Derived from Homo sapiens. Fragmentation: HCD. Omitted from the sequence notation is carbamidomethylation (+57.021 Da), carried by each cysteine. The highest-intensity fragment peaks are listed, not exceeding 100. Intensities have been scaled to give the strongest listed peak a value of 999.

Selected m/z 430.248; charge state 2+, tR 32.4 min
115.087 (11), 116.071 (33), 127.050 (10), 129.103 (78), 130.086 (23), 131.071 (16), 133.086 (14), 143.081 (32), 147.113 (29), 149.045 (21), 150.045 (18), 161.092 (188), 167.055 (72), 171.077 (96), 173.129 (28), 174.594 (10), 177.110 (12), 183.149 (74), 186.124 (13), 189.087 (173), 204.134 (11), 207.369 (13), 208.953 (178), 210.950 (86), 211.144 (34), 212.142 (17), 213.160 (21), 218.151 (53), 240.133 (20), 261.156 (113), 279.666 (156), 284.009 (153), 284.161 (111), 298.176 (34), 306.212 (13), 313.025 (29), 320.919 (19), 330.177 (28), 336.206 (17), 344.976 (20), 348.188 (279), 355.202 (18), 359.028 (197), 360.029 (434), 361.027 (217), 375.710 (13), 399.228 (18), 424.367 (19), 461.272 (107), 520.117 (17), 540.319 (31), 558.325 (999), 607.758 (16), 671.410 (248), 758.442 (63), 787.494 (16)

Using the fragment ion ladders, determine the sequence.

The precursor is at m/z 430.248, its charge is 2+, and its neutral mass is 858.481 Da.

With water plus a proton (19.018) as the starting point, the y ladder from the C-terminus reads:
y1 147.113: +128.095 = K
y2 204.134: +57.021 = G
y3 261.156: +57.022 = G
y4 348.188: +87.032 = S
y5 461.272: +113.084 = L/I
y6 558.325: +97.053 = P
y7 671.410: +113.085 = L/I
y8 758.442: +87.032 = S
Remaining mass between the last y ion and MH+: 101.05 = T

The b ladder begins at 1.007 (a proton) and is read from the N-terminus:
b2 189.087: +188.080 = possibly G + M, or S + T (order not shown)
b4 399.228: +210.141 = possibly L/I + P (order not shown)

Match = TSLPLSGGK, mass (calc.) = 858.481 Da. The ladders do not distinguish L from I.

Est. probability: 99%
Fragment matches:
mz,ion
558.325,y6
348.188,y4
671.410,y7
161.092,a2
189.087,b2
279.666,y6++
261.156,y3
284.161,b3-H2O
461.272,y5
171.077,b2-H2O
129.103,y1-H2O
183.149,internal LP-CO
758.442,y8
298.176,internal SLP
211.144,internal LP
540.319,y6-H2O
147.113,y1
330.177,y4-H2O
130.086,y1-NH3
399.228,b4
336.206,y7++
186.124,y2-H2O
204.134,y2